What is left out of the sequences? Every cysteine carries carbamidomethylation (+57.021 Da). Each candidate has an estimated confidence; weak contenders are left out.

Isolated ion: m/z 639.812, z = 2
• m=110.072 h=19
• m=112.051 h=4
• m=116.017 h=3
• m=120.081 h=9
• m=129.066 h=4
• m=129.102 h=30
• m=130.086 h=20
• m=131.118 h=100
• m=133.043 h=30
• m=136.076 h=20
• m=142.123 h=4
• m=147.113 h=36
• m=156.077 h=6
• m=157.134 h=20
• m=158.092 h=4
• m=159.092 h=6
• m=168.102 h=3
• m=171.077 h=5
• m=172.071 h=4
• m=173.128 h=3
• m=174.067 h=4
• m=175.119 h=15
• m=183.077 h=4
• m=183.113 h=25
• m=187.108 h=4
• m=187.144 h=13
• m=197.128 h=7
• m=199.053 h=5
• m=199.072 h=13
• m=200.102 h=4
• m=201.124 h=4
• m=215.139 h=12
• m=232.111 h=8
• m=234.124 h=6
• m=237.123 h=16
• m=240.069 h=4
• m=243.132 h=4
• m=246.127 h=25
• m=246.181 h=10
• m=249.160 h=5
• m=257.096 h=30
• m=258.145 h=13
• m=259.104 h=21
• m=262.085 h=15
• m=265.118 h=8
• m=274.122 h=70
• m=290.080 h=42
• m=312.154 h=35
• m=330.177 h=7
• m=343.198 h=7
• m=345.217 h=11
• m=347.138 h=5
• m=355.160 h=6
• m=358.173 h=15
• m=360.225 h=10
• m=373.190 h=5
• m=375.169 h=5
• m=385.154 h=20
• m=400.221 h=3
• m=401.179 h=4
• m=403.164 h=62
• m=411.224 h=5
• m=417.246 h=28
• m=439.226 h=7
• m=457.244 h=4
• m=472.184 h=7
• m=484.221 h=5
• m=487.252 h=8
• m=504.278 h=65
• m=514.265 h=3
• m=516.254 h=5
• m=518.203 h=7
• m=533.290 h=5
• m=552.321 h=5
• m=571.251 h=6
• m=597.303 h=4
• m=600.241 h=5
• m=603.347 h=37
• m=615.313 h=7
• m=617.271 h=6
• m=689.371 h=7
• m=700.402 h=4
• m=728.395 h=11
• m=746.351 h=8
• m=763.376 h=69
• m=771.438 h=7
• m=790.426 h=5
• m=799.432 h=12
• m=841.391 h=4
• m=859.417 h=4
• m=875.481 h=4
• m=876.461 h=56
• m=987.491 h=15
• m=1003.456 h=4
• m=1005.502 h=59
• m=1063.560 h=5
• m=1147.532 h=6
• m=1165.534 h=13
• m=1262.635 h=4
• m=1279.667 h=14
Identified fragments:
y1 +K: 147.113
y2 +V: 246.181
y3 +N: 360.225
y4 +G: 417.246
y5 +S: 504.278
y6 +V: 603.347
y7 +C: 763.376
y8 +L: 876.461
y9 +E: 1005.502
y10 +C: 1165.534
b2 +LC: 274.122
b3 +E: 403.164
b4 +L: 516.254
y1-H2O: 129.102
y1-NH3: 130.086
y3-NH3: 343.198
y4-NH3: 400.221
y5-NH3: 487.252
y7-NH3: 746.351
y7-H2O++: 373.190
y9-H2O: 987.491
y10-H2O: 1147.532
b3-H2O: 385.154
a2: 246.127
a3: 375.169
int(GN): 172.071
int(VS): 187.108
int(EL-CO): 215.139
int(EL): 243.132
int(SGN): 259.104
int(CE-CO): 262.085
int(CE): 290.080
int(CVS): 347.138
int(VSGN): 358.173
immonium C(cam): 133.043
Ranked matches:
#1 LCELCVSGNVK, 99%
PTMs: only the fixed ones | Share of listed intensity explained: 57% | Bond coverage: 10 of 10 | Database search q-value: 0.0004 | Observed mass: 1277.609 Da | Residues the ladder does not order: none

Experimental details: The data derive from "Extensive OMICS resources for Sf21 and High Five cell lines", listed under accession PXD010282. Species in the dataset: Spodoptera frugiperda and Trichoplusia ni. Recorded for this sample: strain: Sf21; material: cells; extract: tryptic peptides, high pH reversed-phase prefractionated; method: MaxQuant Andromeda peak list, HCD FTMS. The protease here was trypsin. Charge deconvolution was applied to those fragments whose charge was readable.